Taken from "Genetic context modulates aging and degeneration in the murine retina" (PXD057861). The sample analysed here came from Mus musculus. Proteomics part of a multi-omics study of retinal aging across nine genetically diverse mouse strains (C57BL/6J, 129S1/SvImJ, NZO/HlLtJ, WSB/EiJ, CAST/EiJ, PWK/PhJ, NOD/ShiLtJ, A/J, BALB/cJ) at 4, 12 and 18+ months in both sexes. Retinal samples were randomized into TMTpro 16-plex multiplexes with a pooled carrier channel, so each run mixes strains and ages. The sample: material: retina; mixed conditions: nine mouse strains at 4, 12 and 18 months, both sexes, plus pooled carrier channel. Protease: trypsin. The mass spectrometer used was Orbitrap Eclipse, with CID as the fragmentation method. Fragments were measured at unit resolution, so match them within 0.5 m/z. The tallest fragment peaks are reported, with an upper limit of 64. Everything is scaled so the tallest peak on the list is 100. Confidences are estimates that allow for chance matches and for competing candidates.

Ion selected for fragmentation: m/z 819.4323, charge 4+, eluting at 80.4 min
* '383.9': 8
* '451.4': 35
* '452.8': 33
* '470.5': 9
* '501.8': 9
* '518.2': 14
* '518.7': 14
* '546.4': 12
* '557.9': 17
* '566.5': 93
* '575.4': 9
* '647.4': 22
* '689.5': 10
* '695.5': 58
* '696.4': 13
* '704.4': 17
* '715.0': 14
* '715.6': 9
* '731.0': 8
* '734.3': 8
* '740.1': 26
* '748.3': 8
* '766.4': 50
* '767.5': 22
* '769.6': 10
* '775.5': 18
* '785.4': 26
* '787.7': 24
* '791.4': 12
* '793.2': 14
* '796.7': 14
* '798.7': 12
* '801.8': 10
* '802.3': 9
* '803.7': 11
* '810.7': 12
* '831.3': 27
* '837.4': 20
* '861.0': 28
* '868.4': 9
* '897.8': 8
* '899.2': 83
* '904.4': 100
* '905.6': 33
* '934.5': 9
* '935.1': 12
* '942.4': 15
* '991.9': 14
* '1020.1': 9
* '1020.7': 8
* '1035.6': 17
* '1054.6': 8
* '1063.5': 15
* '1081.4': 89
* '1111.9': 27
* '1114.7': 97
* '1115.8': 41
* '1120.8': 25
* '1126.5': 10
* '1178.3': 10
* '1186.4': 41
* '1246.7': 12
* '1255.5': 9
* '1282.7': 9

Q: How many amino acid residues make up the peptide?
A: Length: 26 residues.

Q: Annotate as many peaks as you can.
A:
451.4,y1
566.5,y2
695.5,y3
766.4,y4
383.9,y4++
837.4,y5
1035.6,y7
575.4,y8++
704.4,y11++
740.1,y12++
796.7,y13++
1081.4,y19++
1186.4,y21++
546.4,b2
647.4,b3
775.5,b4
452.8,b5++
1114.7,b7
1282.7,b9
899.2,b14++
934.5,b15++
1020.1,b17++
1063.5,b18++
1120.8,b19++
1255.5,b22++
731.0,y12-H2O++
1054.6,b18-H2O++
696.4,y3 iso1
767.5,y4 iso1
1115.8,b7 iso1

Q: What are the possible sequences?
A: [TMTpro]-LQTQEPLPAGSEQLANGSNPTAAEDK[TMTpro]
Posterior probability: 0.99